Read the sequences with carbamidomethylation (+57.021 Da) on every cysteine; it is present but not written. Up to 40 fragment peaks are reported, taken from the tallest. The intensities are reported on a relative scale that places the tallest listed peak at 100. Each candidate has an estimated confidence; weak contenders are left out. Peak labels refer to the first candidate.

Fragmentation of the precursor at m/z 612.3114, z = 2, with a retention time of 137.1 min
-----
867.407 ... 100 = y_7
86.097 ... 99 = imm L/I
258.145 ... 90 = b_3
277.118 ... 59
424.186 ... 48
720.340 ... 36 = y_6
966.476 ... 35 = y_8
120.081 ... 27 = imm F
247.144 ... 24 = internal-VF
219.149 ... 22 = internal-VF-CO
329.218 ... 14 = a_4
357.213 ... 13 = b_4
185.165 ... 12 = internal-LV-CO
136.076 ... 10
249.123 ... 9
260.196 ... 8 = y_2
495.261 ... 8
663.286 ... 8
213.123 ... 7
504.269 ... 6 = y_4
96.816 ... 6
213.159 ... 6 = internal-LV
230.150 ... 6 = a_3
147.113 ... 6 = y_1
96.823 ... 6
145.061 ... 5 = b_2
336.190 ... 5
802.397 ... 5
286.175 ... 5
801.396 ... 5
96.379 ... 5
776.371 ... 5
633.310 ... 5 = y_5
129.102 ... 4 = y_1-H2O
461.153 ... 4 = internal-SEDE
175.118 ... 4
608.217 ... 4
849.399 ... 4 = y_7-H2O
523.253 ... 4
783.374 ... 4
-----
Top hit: SGLVFSEDELK, 99%
Precursor mass error: +0.1 ppm; Matched intensity: 72%; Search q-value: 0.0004; Residues whose order the peaks leave open: S1-G2, D8-E9

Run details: Peptides were produced with trypsin as the protease. Data were collected with HCD fragmentation on Q Exactive.